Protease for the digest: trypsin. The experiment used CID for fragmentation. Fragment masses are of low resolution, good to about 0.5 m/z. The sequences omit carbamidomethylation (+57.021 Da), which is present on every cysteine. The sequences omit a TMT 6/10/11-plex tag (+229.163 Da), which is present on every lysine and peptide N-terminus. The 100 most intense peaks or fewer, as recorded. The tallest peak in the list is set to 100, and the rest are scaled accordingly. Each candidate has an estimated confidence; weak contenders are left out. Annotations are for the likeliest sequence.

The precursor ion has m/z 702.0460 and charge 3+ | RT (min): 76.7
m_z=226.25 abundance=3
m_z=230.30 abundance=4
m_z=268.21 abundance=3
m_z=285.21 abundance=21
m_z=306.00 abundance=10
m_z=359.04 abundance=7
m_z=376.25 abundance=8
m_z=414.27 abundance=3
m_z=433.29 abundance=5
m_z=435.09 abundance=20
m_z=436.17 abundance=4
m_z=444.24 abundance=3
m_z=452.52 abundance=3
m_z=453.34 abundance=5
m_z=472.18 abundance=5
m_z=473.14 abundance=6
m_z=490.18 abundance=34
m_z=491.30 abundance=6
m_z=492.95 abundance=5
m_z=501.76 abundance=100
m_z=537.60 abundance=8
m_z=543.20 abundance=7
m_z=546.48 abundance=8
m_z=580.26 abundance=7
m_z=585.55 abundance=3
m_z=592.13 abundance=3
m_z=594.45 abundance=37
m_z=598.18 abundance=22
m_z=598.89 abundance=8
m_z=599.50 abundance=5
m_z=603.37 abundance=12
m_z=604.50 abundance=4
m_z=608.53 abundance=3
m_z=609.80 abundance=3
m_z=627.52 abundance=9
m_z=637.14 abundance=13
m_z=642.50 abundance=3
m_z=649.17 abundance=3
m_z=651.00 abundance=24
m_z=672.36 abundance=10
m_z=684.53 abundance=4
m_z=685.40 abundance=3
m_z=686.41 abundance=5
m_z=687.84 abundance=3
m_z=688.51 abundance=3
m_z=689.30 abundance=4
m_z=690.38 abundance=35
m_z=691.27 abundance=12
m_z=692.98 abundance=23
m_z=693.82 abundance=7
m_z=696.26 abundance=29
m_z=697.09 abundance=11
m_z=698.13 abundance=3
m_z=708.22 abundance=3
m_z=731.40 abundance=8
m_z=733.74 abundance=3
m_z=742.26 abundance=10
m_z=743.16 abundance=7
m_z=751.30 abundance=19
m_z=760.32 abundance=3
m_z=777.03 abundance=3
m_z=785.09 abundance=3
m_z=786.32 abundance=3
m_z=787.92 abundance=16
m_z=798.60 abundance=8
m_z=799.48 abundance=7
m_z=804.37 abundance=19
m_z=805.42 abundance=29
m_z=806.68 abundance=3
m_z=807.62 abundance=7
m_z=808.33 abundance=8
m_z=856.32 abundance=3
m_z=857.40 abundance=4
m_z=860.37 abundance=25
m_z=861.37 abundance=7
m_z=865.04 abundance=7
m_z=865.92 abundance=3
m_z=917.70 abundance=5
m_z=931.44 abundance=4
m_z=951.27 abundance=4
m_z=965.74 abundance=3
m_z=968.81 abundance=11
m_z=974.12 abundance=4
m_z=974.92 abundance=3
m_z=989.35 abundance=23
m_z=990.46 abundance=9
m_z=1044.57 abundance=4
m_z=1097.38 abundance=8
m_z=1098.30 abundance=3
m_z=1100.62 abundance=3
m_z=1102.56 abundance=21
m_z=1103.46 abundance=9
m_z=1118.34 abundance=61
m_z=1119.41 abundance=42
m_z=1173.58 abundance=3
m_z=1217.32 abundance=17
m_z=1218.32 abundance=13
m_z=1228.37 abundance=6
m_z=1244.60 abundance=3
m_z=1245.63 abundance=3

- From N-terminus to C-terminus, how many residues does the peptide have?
  Number of residues: 15.

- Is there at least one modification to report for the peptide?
  No reportable modification.

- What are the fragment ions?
  376.25 y1; 490.18 y2; 491.30 y2 isotope; 501.76 b7++; 537.60 b8++; 594.45 b9++; 603.37 y3; 604.50 y3 isotope; 651.00 b10++; 672.36 y4-H2O; 690.38 y4; 691.27 y4 isotope; 696.26 precursor-H2O+++; 742.26 b12-H2O++; 751.30 b12++; 804.37 y5; 808.33 b13++; 860.37 y14++; 1102.56 y8; 1103.46 y8 isotope

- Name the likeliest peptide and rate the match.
  1. RDAMPSDANLNSINK [99%]

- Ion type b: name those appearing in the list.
  b7, b8, b9, b10, b12 and b13.

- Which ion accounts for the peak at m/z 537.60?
  Peak m/z 537.60 -> b8++: the first 8 residues (RDAMPSDA), charge 2+.

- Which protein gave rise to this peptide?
  Protein phosphatase 3 catalytic subunit alpha (PPP3CA, Q08209, Homo sapiens), residues 487 to 501; the same sequence is also encoded elsewhere (other genes: 1).